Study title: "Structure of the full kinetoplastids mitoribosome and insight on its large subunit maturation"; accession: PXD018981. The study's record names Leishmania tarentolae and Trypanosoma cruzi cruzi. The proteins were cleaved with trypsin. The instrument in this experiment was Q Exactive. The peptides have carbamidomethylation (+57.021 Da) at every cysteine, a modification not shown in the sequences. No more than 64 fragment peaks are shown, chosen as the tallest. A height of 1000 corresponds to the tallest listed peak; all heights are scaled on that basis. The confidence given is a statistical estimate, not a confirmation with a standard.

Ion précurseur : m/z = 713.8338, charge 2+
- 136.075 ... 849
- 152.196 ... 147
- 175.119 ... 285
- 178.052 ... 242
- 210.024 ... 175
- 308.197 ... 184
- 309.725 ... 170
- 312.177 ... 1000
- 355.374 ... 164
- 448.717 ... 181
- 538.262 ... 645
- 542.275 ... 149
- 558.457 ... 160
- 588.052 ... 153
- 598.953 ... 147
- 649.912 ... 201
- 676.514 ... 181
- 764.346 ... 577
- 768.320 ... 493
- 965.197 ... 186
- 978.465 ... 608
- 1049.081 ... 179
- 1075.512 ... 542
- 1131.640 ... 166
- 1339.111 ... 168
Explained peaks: y1 +R 175.12, y2 +H 312.18, y6 768.32, y8 +PL 978.47, y9 +P 1075.51, y9 2+ 538.26, int PPL 308.20, imm(Y) 136.08
Hits:
1. TSYPPLPDEDHR	90%
Mods: none; Mass error: +0.4 ppm; Intensity explained: 58%; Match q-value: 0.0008; Neutral mass: 1425.653 Da; Stretches of unproven order: T1-Y3, P5-L6, P7-D10